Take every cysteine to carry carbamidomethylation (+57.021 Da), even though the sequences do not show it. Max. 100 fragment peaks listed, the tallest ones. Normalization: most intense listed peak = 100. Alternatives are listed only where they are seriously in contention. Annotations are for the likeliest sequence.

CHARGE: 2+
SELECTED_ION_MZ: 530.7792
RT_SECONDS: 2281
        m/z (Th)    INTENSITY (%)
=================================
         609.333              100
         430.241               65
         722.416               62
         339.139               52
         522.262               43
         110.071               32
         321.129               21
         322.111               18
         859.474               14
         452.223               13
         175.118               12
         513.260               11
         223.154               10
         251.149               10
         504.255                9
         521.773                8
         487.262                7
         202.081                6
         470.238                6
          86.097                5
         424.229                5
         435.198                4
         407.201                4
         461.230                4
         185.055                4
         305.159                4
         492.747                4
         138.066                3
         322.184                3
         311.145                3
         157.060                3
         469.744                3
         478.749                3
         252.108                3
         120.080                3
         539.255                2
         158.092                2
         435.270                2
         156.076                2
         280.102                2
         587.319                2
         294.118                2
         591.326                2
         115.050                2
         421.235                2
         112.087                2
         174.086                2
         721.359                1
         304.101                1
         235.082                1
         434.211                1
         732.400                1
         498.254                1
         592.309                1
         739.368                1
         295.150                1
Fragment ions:
175.12  y1
322.18  y2
435.27  y3
609.33  y5
722.42  y6
859.47  y7
430.24  y7++
487.26  y8++
202.08  b2
339.14  b3
452.22  b4
539.26  b5
739.37  b7
158.09  y1-NH3
305.16  y2-NH3
591.33  y5-H2O
592.31  y5-NH3
421.24  y7-H2O++
478.75  y8-NH3++
185.06  b2-NH3
321.13  b3-H2O
322.11  b3-NH3
434.21  b4-H2O
435.20  b4-NH3
721.36  b7-H2O
174.09  a2
311.15  a3
424.23  a4
521.77  parent-H2O++
522.26  parent-NH3++
223.15  int HI-CO
251.15  int HI
252.11  int NH
86.10  imm(L/I)
110.07  imm(H)
112.09  imm(R-NH3)
120.08  imm(F)
Best match: SNHISSLFR
Confidence: 99%
Modified residues: none; Precursor mass error: -2.2 ppm; Intensity explained: 89%; From protein: Glucose-6-phosphate 1-dehydrogenase (G6PD, P11413); Protein positions: 184-192; Specificity: one end was not made by the enzyme

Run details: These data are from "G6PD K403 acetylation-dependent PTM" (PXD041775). Biological source: Homo sapiens. Sample conditions: strain: HEK293T; material: immunoprecipitated Flag-tagged G6PD (gel band); extract: anti-Flag immunoprecipitation, in-gel tryptic digest. Digestion of the proteins employed trypsin. For these measurements the instrument was Q Exactive and fragmentation was done by HCD.